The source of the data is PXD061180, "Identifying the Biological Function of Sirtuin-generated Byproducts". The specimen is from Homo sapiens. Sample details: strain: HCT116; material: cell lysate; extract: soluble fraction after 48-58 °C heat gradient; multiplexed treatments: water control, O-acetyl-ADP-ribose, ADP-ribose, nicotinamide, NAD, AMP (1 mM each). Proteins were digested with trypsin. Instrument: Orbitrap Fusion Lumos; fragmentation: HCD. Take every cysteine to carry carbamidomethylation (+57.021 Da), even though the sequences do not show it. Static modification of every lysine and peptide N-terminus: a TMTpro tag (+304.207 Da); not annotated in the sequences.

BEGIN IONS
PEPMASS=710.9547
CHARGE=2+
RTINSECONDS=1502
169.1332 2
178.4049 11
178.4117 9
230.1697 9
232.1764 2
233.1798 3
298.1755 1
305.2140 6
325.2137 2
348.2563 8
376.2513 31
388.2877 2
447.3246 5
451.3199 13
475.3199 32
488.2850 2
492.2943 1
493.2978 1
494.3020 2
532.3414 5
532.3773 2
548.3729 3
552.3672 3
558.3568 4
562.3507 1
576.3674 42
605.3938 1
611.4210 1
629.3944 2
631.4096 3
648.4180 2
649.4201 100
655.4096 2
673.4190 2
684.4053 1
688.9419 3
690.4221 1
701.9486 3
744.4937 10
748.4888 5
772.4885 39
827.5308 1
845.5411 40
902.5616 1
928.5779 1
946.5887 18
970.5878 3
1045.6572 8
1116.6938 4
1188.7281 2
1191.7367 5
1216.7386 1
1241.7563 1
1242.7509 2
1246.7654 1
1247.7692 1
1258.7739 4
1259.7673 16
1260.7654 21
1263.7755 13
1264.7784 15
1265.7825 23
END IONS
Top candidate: AVTPVPTK
Confidence in the match: firm
Matched intensity: 69%; Cleavages seen: 7 of 7; Protein: La-related protein 1 (LARP1, Q6PKG0); Position in protein: 524-531; Stretches of unproven order: none
Assignments:
  451.3199 y1
  552.3672 y2
  649.4201 y3
  748.4888 y4
  845.5411 y5
  946.5887 y6
  1045.6572 y7
  376.2513 b1
  475.3199 b2
  576.3674 b3
  673.4190 b4
  772.4885 b5
  970.5878 b7
  631.4096 y3-H2O
  827.5308 y5-H2O
  928.5779 y6-H2O
  558.3568 b3-H2O
  655.4096 b4-H2O
  348.2563 a1
  447.3246 a2
  548.3729 a3
  744.4937 a5
  701.9486 parent-H2O^2
  298.1755 internal VTP
  305.2140 intact tag